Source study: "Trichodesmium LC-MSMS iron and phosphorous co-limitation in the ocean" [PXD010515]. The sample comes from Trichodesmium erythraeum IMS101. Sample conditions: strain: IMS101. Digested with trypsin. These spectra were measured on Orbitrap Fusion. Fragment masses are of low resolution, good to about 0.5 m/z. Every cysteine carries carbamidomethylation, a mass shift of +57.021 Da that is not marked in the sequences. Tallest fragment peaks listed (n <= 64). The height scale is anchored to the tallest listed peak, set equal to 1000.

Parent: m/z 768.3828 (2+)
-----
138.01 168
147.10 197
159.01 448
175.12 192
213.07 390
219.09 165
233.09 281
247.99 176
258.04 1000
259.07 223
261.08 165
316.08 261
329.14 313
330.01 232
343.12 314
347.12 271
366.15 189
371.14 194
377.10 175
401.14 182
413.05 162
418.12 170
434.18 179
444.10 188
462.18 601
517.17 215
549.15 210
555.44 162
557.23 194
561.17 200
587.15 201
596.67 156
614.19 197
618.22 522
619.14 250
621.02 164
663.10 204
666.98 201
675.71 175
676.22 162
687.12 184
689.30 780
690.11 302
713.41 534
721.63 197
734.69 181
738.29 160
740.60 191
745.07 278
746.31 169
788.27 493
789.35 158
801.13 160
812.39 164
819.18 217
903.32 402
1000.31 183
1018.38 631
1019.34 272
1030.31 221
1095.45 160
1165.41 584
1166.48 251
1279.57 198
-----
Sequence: TGVLFDDVAGVDEAK, probability 0.99
Mods: none | Calculated mass: 1534.7515 Da | Mass error: -0.3 ppm | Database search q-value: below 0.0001 | Source protein: ATP-dependent zinc metalloprotease FtsH (ftsH, Q10W04) | Protein's organism: Trichodesmium erythraeum
Peak identities: 147.10 [y1+], 159.01 [b2+], 258.04 [b3+], 329.14 [y3-H2O+], 343.12 [a4+], 347.12 [y3+], 371.14 [b4+], 444.10 [y4-H2O+], 462.18 [y4+], 561.17 [y5+], 618.22 [y6+], 619.14 [y6+ M+1], 689.30 [y7+], 690.11 [y7+ M+1], 788.27 [y8+], 789.35 [y8+ M+1], 903.32 [y9+], 1018.38 [y10+], 1019.34 [y10+ M+1], 1165.41 [y11+], 1166.48 [y11+ M+1]